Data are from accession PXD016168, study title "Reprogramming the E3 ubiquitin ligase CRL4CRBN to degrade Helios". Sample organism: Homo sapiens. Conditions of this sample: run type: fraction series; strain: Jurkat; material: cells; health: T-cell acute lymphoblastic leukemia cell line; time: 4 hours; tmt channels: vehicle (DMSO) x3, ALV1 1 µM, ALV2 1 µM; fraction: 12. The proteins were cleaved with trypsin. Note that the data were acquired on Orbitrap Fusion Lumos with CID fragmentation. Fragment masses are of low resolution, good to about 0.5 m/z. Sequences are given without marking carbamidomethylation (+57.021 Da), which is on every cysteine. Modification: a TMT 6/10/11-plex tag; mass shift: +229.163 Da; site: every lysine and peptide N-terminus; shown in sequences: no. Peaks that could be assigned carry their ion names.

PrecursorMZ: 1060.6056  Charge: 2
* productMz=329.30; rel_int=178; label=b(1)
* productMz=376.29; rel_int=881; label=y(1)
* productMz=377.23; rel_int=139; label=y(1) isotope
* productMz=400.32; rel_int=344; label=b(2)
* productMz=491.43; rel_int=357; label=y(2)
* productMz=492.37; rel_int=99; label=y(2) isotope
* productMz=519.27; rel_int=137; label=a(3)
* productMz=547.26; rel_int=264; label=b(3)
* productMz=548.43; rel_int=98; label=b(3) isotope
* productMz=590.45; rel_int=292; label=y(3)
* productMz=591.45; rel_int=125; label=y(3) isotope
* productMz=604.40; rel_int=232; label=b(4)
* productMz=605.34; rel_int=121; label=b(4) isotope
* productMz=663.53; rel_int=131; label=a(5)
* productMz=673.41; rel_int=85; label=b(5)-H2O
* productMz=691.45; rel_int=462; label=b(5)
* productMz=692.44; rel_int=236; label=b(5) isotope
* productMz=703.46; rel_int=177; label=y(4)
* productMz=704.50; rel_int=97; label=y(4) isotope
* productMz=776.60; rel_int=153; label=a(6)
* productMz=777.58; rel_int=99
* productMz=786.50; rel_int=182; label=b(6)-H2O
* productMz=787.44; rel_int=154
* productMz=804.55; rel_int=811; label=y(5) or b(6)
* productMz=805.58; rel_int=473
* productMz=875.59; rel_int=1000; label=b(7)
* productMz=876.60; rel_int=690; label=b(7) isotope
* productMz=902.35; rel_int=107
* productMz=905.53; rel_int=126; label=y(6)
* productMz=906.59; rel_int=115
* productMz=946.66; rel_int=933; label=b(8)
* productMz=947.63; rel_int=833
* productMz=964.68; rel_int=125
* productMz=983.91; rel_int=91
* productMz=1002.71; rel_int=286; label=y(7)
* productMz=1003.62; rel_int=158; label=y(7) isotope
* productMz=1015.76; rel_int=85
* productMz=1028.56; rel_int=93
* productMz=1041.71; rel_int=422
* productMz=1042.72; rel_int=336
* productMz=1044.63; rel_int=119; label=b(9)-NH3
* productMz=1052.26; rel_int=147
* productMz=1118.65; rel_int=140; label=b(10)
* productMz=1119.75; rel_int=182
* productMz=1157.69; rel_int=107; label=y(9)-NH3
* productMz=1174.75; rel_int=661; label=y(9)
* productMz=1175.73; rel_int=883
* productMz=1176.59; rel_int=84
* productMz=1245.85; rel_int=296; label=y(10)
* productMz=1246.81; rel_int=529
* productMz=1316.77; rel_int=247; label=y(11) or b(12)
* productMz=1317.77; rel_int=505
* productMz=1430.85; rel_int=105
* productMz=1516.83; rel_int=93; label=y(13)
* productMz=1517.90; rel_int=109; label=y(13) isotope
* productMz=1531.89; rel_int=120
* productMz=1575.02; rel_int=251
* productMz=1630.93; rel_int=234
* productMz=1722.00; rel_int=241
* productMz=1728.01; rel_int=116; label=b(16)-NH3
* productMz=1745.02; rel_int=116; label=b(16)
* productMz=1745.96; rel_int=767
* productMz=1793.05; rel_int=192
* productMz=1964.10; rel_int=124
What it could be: {"VAFGSLAAN[+0.9840]GPTTLVDK": "probable"}
Elemental formula: C90[13C]8H160N20[15N]2O29
Theoretical neutral mass: 2119.1931 Da
Matched intensity: 60%
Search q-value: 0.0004
Protein's organism: Homo sapiens
Observed mass: 2119.197 Da
Order not shown by the fragments: L6-A7, N9-G10